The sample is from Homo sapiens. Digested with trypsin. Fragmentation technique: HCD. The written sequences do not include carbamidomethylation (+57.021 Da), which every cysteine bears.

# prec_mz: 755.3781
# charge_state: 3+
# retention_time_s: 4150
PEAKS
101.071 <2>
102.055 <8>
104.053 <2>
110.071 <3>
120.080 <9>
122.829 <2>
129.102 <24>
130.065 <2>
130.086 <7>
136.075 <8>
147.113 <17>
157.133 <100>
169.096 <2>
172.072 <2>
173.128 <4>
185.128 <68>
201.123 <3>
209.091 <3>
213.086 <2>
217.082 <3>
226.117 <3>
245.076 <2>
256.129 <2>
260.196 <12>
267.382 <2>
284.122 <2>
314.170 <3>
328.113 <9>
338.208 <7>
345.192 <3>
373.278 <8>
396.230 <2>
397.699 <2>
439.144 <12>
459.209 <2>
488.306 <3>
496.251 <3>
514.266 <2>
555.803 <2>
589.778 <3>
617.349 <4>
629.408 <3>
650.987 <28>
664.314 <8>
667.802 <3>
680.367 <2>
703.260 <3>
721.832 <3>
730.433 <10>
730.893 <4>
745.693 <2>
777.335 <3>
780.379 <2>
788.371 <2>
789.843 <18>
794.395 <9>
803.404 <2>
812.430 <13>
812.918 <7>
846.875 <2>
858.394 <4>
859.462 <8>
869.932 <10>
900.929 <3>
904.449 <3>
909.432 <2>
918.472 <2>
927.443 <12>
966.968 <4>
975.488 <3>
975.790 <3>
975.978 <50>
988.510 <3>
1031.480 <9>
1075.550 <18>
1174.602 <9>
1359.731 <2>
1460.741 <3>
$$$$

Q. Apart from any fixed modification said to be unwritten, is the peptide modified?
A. Yes. Modification(s): deamidation on N5.

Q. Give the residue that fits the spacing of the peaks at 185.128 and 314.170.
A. Observed 129.042, residue mass 129.043, matched to glutamate (E).

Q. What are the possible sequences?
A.
1) AIEPN[+0.9840]DYTGKVSEEIEDIIK - 0.99

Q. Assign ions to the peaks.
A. 102.055 = imm E, 129.102 = y1-H2O, 130.086 = y1-NH3, 136.075 = imm Y, 147.113 = y1, 157.133 = a2, 185.128 = b2, 213.086 = PN[+0.9840] internal, 217.082 = SE internal, 245.076 = ED internal, 260.196 = y2, 314.170 = b3, 328.113 = PN[+0.9840]D internal, 373.278 = y3, 459.209 = SEEI internal, 488.306 = y4, 617.349 = y5, 650.987 = y17+++, 680.367 = y12++, 730.433 = y6, 730.893 = y13++, 812.430 = y14++, 859.462 = y7, 869.932 = y15++, 927.443 = y16++, 966.968 = y17-H2O++, 975.978 = y17++, 988.510 = y8, 1031.480 = y18-H2O++, 1075.550 = y9, 1174.602 = y10, 1359.731 = y12